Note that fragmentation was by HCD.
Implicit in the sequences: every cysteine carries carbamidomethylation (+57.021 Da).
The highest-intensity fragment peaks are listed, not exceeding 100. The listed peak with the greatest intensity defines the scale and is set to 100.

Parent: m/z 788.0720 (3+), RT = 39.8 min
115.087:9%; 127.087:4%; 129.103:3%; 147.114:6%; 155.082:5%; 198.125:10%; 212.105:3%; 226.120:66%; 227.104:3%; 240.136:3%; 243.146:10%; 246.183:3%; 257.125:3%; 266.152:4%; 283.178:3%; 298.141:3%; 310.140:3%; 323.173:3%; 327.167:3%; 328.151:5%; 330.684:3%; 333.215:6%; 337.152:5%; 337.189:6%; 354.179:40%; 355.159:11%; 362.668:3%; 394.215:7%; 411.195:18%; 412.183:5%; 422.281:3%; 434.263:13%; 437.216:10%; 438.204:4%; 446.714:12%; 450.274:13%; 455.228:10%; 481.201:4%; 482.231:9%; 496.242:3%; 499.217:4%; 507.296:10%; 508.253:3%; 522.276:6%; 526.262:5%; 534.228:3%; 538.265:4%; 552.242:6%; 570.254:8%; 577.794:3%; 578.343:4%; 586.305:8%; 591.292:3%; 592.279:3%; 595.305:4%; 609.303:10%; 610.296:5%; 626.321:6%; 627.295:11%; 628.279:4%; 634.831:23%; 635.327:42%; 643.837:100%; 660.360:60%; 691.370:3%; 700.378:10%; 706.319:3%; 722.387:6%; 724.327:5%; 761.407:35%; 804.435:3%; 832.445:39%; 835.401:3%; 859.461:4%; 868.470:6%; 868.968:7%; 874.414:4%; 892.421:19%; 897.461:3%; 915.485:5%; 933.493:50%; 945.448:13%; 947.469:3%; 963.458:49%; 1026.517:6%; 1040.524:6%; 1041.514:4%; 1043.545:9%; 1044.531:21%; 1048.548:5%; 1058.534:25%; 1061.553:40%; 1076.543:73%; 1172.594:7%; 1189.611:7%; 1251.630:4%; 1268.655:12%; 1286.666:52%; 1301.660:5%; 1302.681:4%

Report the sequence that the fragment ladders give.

Taking the precursor at m/z 788.0720 with its charge of 3+, we get a neutral mass of 2361.194 Da.

Stepping through the y ions from the C-terminus, beginning from water plus a proton (19.018):
y1 147.114: +128.096 = K
y2 246.183: +99.069 = V
y3 333.215: +87.032 = S
y4 434.263: +101.048 = T
y6 660.360: +226.097 = a mass that would fit E + P
y7 761.407: +101.047 = T
y8 832.445: +71.038 = A
y9 933.493: +101.048 = T
y10 1061.553: +128.060 = Q
y11 1189.611: +128.058 = Q
y12 1286.666: +97.055 = P
Subtract the last y ion from the whole peptide (MH+): 1075.54 = a gap, left open

From a start of one proton (1.007), the b ions read from the N-terminal end:
b2 155.082: +154.075 = a mass that would fit G + P
b3 226.120: +71.038 = A
b4 355.159: +129.039 = E
b5 412.183: +57.024 = G
b6 499.217: +87.034 = S
b7 570.254: +71.037 = A
b9 724.327: +154.073 = a mass that would fit G + P
b11 892.421: +168.094 = a mass that would fit A + P
b12 963.458: +71.037 = A
b13 1076.543: +113.085 = L/I
b15 1301.660: +225.117 = a mass that would fit P + Q

Together the steps give [gap 154.075]AEGSA[gap 154.073][gap 168.094]ALPQQTAT[gap 226.097]TSVK, with each open stretch written as its mass. Mass does not tell L from I, so L stands for either.

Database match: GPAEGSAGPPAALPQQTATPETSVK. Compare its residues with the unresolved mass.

GP weighs 154.074, for the gap of 154.075.
GP weighs 154.074, for the gap of 154.073.
PA weighs 168.090, for the gap of 168.094.
PE weighs 226.095, for the gap of 226.097.
Calculated mass 2361.181 Da; observed 2361.194 Da.

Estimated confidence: very strong, 99%
Assignments: a2 127.087; y1-H2O 129.103; y1 147.114; b2 155.082; a3 198.125; b3 226.120; int PE 227.104; int PAA 240.136; y2 246.183; int QQ 257.125; int PPA 266.152; int PAE 298.141; int TPE-H2O 310.140; int AGPP 323.173; a4 327.167; int TPE 328.151; y6 2+ 330.684; y3 333.215; b4-H2O 337.152; int PPAA 337.189; int PQQ 354.179; b4 355.159; b5 412.183; y4 434.263; int PPAAL 450.274; int PQQT 455.228; b6-H2O 481.201; b6 499.217; y10-H2O 2+ 522.276; int PQQTA 526.262; b7-H2O 552.242; b7 570.254; y11-H2O 2+ 586.305; y11 2+ 595.305; y12-H2O 2+ 634.831; y12-NH3 2+ 635.327; y12 2+ 643.837; y6 660.360; y13-H2O 2+ 691.370; y13 2+ 700.378; b9-H2O 706.319; b9 724.327; y7 761.407; y8 832.445; y17-H2O 2+ 859.461; y17 2+ 868.470; y17 2+ iso1 868.968; b11-H2O 874.414; b11 892.421; y9-H2O 915.485; y9 933.493; b12-H2O 945.448; b12 963.458; y10-H2O 1043.545; y10-NH3 1044.531; a13 1048.548; b13-H2O 1058.534; y10 1061.553; b13 1076.543; y11-NH3 1172.594; y11 1189.611; y12-H2O 1268.655; y12 1286.666; b15 1301.660